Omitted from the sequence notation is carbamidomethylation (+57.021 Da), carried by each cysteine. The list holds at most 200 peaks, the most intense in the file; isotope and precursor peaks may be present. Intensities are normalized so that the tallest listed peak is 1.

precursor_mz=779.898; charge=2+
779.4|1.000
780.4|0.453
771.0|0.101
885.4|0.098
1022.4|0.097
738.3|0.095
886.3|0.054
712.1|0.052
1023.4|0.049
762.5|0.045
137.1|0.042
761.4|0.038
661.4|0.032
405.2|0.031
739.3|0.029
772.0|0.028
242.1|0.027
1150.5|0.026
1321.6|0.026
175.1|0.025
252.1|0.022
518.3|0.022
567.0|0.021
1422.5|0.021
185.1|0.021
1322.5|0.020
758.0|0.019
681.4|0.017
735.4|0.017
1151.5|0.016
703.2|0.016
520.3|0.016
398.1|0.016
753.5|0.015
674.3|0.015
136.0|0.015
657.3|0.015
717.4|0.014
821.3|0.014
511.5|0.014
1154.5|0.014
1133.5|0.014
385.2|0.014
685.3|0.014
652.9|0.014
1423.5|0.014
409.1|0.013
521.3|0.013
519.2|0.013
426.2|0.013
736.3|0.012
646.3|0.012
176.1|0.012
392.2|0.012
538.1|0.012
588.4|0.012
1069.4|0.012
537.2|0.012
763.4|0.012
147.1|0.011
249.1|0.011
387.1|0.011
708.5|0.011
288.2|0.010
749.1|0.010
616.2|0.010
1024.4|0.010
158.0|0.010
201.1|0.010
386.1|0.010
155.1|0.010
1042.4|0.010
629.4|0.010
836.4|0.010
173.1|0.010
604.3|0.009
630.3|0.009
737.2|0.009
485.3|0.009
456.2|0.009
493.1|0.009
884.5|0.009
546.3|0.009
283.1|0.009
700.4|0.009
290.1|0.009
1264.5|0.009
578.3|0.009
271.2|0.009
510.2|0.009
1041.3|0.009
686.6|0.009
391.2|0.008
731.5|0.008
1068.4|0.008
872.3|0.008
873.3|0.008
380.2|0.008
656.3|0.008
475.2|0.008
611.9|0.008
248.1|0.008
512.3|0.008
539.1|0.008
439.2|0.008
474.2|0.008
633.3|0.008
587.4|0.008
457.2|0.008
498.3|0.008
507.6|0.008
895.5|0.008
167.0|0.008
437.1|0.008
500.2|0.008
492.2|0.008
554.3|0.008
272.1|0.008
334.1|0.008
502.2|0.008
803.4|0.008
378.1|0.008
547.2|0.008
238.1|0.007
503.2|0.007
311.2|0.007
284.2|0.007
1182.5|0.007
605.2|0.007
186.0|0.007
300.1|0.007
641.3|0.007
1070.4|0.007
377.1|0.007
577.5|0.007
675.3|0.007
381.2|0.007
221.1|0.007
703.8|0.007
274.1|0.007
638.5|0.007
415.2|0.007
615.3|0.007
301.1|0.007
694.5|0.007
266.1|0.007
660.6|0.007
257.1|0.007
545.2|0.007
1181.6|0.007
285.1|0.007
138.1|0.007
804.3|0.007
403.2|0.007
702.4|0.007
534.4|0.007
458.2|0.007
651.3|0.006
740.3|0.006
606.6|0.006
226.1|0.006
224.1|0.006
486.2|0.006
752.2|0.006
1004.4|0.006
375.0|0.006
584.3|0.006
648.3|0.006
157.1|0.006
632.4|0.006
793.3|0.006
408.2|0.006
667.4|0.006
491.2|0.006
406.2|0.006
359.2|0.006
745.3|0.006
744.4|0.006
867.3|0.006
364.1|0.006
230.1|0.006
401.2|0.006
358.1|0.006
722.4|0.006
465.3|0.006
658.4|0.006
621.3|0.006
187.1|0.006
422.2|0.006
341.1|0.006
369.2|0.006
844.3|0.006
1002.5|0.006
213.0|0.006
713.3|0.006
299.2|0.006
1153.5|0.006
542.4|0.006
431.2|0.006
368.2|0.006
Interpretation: K(+8.01)TGNQHFGYLYGR(+10.01) [0.99]
Mods: a heavy SILAC label on K1 and a heavy SILAC label on R13 | Molecular formula: C58[13C]12H101N15[15N]6O19 | Monoisotopic mass: 1557.7807 Da | Cleavages seen: 12 of 12 | Protein match: Nuclear protein localization protein 4 homolog (NPLOC4, Q8TAT6) | Protein's organism: Homo sapiens | Residues whose order the peaks leave open: none
Fragment annotation: 136.0 immonium Y, 167.0 y1-H2O, 185.1 y1, 221.1 b2-NH3, 224.1 y2-H2O, 238.1 b2, 242.1 y2, 387.1 y3-H2O, 391.2 b4-H2O, 392.2 b4-NH3, 405.2 y3, 406.2 y3 isotope, 409.1 b4, 500.2 y4-H2O, 518.3 y4, 520.3 b5-NH3, 537.2 b5, 656.3 b6-H2O, 657.3 b6-NH3, 658.4 b6-NH3 isotope, 661.4 y11 2+, 674.3 b6, 675.3 b6 isotope, 681.4 y5, 712.1 y12 2+, 738.3 y6, 739.3 y6 isotope, 771.0 precursor-H2O 2+, 803.4 b7-H2O, 821.3 b7, 885.4 y7, 886.3 y7 isotope, 1022.4 y8, 1133.5 y9-NH3, 1150.5 y9, 1151.5 y9 isotope, 1154.5 b10, 1264.5 y10, 1321.6 y11, 1322.5 y11 isotope, 1422.5 y12, 1423.5 y12 isotope

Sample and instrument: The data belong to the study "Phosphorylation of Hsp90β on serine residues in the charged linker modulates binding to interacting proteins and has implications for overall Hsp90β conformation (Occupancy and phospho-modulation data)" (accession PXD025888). Organism of origin: Homo sapiens. The spectra were recorded on Orbitrap Fusion. Expect fragment mass errors of up to 0.5 m/z.